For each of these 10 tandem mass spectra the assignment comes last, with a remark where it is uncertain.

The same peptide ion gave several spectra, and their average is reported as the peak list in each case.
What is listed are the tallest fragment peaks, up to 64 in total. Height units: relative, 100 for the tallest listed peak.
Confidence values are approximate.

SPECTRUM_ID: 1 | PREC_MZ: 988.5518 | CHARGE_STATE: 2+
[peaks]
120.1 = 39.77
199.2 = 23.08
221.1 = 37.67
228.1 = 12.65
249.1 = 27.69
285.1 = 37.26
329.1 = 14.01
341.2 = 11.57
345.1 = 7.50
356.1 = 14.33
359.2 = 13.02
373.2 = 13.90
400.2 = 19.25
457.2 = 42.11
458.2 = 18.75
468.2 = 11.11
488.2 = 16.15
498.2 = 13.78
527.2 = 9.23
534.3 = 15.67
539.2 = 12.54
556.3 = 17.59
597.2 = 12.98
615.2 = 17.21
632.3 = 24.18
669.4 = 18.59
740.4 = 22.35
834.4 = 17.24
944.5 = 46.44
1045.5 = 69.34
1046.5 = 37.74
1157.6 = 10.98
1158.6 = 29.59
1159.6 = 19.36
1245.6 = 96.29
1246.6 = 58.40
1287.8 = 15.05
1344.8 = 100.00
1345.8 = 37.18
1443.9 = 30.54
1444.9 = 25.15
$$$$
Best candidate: TFVNAVVSLTGFALVGGPAR (0.99)
Chemical formula: C91H146N24O25
Fragment annotation:
120.1: imm. F
221.1: a2
228.1: y2-H2O
249.1: b2
400.2: y4
457.2: y5
539.2: y6-NH3
556.3: y6
615.2: b6-NH3
632.3: b6
669.4: y7
740.4: y8
944.5: y10
1045.5: y11
1046.5: y11 13C
1158.6: y12
1159.6: y12 13C
1245.6: y13
1246.6: y13 13C
1344.8: y14
1345.8: y14 13C
1443.9: y15
1444.9: y15 13C

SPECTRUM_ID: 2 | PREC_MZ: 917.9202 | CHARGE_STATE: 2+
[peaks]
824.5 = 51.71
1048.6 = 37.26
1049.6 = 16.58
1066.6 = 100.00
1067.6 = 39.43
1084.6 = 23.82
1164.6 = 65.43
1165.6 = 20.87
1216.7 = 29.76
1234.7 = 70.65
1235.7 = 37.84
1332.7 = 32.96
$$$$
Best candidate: TEGGASPAPAGDGST(ph)PVKR (0.55) or TEGGASPAPAGDGS(ph)TPVKR (0.30)
Positional isomers that this scan does not fully resolve.
Fragment annotation (first sequence):
824.5: y7
1066.6: y11-H3PO4
1067.6: y10
1164.6: y11
1165.6: y11 13C
1234.7: y13-H3PO4
1235.7: y12
1332.7: y13

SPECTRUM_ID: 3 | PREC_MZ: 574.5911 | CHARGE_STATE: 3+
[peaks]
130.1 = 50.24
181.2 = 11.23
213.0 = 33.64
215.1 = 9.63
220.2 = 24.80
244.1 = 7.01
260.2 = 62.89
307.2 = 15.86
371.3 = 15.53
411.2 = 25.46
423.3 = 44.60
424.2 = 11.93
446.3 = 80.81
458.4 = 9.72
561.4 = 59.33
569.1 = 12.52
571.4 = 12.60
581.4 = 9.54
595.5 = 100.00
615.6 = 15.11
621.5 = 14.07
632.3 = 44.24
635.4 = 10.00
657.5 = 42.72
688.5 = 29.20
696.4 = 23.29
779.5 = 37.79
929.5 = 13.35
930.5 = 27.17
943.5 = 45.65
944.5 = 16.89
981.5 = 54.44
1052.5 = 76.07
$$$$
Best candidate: SC(cam)VWHASDFADGELK (0.99)
Chemical formula: C75H108N20O25S
Fragment annotation:
130.1: y1-NH3
220.2: a2
260.2: y2
371.3: y3-H2O or b6 2+
446.3: y4
561.4: y5
581.4: b10 2+
595.5: y11 2+
632.3: y6
688.5: y12 2+
779.5: y7
943.5: b8
944.5: b8 13C
981.5: y9
1052.5: y10

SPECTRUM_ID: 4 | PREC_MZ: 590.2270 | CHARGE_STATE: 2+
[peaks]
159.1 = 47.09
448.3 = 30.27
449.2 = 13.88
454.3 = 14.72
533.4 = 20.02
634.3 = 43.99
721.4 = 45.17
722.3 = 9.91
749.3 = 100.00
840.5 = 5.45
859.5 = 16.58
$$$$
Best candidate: S(ph)PGHSGEDWK (0.90)
Chemical formula: C47H67N14O20P
Fragment annotation:
159.1: imm. W
448.3: y3
634.3: y5
721.4: y6
722.3: y6 13C
749.3: b8-H3PO4
840.5: y7-H2O

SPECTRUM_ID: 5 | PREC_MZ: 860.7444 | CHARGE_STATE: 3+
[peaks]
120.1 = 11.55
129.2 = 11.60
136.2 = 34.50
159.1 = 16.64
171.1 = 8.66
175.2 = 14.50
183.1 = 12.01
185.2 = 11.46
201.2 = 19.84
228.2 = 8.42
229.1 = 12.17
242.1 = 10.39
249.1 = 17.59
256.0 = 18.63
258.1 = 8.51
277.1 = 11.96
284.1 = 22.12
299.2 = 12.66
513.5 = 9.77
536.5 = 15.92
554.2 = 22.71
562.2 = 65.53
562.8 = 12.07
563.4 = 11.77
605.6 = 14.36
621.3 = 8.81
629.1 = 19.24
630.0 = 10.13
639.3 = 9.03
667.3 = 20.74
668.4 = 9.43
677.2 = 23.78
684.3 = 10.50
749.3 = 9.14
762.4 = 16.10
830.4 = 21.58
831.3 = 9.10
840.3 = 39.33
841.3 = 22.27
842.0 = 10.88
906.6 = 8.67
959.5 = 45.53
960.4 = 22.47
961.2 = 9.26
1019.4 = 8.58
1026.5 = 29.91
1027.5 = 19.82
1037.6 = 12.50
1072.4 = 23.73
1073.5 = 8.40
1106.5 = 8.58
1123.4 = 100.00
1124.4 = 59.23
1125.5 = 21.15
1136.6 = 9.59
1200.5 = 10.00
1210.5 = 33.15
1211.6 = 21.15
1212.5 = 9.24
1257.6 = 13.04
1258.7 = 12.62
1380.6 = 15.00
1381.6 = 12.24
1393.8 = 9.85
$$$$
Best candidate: TSLHDLYELQGLSPWYDNLC(cam)R (0.99)
Chemical formula: C115H170N30O36S
Fragment annotation:
136.2: imm. Y
159.1: imm. W
171.1: b2-H2O
175.2: y1
284.1: b3-H2O
554.2: b5
562.2: y4
629.1: b11 2+
639.3: a6
667.3: b6
668.4: b6 13C
677.2: y5
830.4: b7
831.3: b7 13C
840.3: y6
841.3: y6 13C
959.5: b8
960.4: b8 13C
1026.5: y7
1027.5: y7 13C
1072.4: b9
1073.5: b9 13C
1123.4: y8
1124.4: y8 13C
1200.5: b10
1210.5: y9
1211.6: y9 13C
1257.6: b11
1258.7: b11 13C
1380.6: y11
1381.6: y11 13C

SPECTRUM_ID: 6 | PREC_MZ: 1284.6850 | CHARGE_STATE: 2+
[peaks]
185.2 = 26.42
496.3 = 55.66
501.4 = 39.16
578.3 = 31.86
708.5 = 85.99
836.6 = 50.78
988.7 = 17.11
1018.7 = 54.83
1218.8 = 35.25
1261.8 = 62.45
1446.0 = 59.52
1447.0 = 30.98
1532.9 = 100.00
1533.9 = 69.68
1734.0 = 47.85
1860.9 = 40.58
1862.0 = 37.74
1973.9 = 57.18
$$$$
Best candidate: SHLASVLQSLSLAEGSSAESIAALAR (0.90)
Chemical formula: C109H186N32O39
Fragment annotation:
496.3: b5
501.4: y5
708.5: b7
836.6: b8
988.7: y10
1018.7: b10-H2O
1218.8: b12-H2O
1261.8: y13
1446.0: y15
1447.0: y15 13C
1532.9: y16
1533.9: y16 13C
1860.9: y19
1862.0: y19 13C

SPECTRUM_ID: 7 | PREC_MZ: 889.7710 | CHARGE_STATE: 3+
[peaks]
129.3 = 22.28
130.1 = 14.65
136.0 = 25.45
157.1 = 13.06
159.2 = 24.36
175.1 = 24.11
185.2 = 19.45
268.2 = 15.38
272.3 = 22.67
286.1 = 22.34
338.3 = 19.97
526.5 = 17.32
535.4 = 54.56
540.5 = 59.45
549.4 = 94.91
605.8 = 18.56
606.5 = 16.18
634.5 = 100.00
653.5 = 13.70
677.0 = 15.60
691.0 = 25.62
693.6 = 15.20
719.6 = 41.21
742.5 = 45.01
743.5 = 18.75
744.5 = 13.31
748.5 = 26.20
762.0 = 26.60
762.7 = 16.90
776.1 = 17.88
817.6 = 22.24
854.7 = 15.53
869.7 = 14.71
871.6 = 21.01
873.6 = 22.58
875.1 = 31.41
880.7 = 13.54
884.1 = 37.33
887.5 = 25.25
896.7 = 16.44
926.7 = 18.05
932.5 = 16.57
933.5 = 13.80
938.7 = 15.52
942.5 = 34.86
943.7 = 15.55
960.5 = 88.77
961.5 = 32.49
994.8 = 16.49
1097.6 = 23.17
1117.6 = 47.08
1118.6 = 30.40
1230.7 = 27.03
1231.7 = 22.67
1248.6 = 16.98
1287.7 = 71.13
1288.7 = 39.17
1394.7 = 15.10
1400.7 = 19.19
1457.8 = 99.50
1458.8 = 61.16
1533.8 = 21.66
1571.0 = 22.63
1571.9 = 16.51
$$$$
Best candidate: RLGSAAADMSHIGLGITEAYWEYR (0.99)
Chemical formula: C118H179N33O36S
Fragment annotation:
157.1: y1-H2O
159.2: imm. W
175.1: y1
338.3: y2
549.4: b11 2+
605.8: b12 2+
634.5: b13 2+
653.5: y4
691.0: b14 2+
719.6: b15 2+
742.5: b8
743.5: b8 13C
776.1: b16 2+
817.6: b17-H2O 2+
854.7: y14 2+
873.6: b9
884.1: prec-H2O 3+
887.5: y6
926.7: b19 2+
942.5: b10-H2O
943.7: b10-H2O 13C
960.5: b10
961.5: b10 13C
1097.6: b11
1117.6: y8
1118.6: y8 13C
1230.7: y9
1231.7: y9 13C
1287.7: y10
1288.7: y10 13C
1400.7: y11
1457.8: y12
1458.8: y12 13C
1533.8: b16-NH3
1571.0: y13
1571.9: y13 13C

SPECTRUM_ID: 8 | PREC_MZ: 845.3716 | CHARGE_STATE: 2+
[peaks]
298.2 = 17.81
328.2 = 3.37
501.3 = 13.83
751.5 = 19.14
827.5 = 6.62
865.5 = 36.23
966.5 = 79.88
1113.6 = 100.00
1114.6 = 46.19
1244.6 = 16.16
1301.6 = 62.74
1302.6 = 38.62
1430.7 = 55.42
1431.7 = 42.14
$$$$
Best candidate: VC(cam)EGMFTNNAVYER (0.99)
Chemical formula: C71H108N20O24S2
Fragment annotation:
751.5: y6
865.5: y7
966.5: y8
1113.6: y9
1114.6: y9 13C
1244.6: y10
1301.6: y11
1302.6: y11 13C
1430.7: y12
1431.7: y12 13C

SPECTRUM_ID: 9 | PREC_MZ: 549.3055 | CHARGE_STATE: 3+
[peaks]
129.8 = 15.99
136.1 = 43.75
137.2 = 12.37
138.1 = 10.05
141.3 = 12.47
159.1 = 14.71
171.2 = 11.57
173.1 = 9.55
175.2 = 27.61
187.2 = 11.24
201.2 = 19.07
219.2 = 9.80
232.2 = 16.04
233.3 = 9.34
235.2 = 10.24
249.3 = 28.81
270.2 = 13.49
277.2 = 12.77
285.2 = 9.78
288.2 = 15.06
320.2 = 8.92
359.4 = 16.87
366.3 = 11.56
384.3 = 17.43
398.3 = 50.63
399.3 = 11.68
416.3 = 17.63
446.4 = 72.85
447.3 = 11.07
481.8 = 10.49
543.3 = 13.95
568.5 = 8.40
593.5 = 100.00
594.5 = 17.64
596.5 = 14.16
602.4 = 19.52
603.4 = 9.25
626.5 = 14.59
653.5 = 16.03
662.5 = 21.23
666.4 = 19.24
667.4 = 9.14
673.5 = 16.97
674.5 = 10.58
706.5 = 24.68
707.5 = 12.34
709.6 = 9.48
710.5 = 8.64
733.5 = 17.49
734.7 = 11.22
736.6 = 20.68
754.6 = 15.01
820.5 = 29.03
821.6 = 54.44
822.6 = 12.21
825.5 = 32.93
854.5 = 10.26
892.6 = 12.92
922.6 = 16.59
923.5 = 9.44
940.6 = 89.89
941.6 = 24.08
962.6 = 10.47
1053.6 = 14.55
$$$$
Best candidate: RIQPTGTADLFSALR (0.99)
Chemical formula: C72H120N22O22
Fragment annotation:
136.1: b2 2+
175.2: y1
270.2: b2 or y2-H2O
288.2: y2
359.4: y3
398.3: b3
399.3: b3 13C
446.4: y4
447.3: y4 13C
568.5: a5
593.5: y5
594.5: y5 13C
596.5: b5
653.5: b6
706.5: y6
707.5: y6 13C
754.6: b7
821.6: y7
822.6: y7 13C
825.5: b8
892.6: y8
922.6: b9-H2O
923.5: b9-H2O 13C
940.6: b9
941.6: b9 13C
1053.6: b10

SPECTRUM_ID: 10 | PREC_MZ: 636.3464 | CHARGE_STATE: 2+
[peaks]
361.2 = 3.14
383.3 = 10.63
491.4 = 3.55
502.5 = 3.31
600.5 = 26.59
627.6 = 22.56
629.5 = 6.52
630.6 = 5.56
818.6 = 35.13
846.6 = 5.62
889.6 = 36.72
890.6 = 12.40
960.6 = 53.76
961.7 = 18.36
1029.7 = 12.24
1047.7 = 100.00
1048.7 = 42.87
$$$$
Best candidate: SHSAAAFGAALLR (0.90)
Chemical formula: C56H90N18O16
Fragment annotation:
383.3: b4 or y3-H2O
600.5: y6
627.6: prec-H2O 2+
818.6: y8
889.6: y9
890.6: y9 13C
960.6: y10
961.7: y10 13C
1029.7: y11-H2O
1047.7: y11
1048.7: y11 13C

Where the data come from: The sample material stems from Zea mays. Fragmentation = HCD. MS2 resolution: low (0.5 m/z tolerance).